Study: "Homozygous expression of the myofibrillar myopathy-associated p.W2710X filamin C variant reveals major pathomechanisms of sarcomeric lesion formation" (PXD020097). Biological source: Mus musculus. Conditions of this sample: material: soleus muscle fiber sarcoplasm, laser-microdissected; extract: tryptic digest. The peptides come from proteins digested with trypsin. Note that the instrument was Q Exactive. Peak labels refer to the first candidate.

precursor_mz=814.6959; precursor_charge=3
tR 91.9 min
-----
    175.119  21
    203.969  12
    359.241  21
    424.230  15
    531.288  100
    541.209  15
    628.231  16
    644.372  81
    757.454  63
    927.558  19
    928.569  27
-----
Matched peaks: y1+ +R (175.119), y3+ +LA (359.241), y5+ +GD (531.288), y6+ +L (644.372), y7+ +L (757.454), y9+ +GL (927.558)
Best candidate: EGAEC(cam)VFC(cam)GDEC(cam)TGLLLGDLAR (90%)
PTMs: carbamidomethylation on C5, carbamidomethylation on C8 and carbamidomethylation on C12; Matched intensity: 78%; Backbone bonds with an ion: 6 of 21; Protein match: Laminin subunit alpha-2 (Lama2, Q60675); Location: 1563-1584; Neutral mass: 2441.066 Da